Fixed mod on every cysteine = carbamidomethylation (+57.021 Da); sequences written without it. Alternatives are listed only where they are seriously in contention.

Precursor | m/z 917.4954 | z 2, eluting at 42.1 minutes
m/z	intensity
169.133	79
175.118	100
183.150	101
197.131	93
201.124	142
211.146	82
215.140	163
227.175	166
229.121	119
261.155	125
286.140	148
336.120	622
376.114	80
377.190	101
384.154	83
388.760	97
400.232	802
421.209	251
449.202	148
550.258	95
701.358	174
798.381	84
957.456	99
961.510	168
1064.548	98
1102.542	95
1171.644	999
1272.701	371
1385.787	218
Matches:
* YGDIITPIFISVDPQR - 99%
Elemental formula: C85H132N20O25
Theoretical neutral mass: 1832.9672 Da
Precursor error: +4.9 ppm
Explained intensity: 82%
Bond coverage: 8 of 15
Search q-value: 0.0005
Observed mass: 1832.976 Da
Assignments:
169.133	79	none
175.118	100	y1
183.150	101	PI-CO internal
197.131	93	IT-H2O internal
201.124	142	IS internal
211.146	82	PI internal
215.140	163	IT internal
227.175	166	II internal
229.121	119	DI internal
261.155	125	none
286.140	148	GDI internal
336.120	622	b3
376.114	80	none
377.190	101	none
384.154	83	none
388.760	97	none
400.232	802	y3
421.209	251	a4
449.202	148	b4
550.258	95	none
701.358	174	y6
798.381	84	none
957.456	99	none
961.510	168	y8
1064.548	98	none
1102.542	95	none
1171.644	999	y10
1272.701	371	y11
1385.787	218	y12

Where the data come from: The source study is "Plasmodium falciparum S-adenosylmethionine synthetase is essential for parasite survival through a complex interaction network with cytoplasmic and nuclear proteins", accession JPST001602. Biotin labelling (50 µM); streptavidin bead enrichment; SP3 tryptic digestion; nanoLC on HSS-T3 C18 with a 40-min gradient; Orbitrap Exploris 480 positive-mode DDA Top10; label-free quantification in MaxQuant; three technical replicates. Sample conditions: organism: Plasmodium falciparum; strain: NF54; extract: streptavidin pull-down of biotinylated proteins; method: nanoLC-MS/MS Orbitrap Exploris 480 DDA positive mode. The protease here was trypsin. Peptide fragmentation: HCD.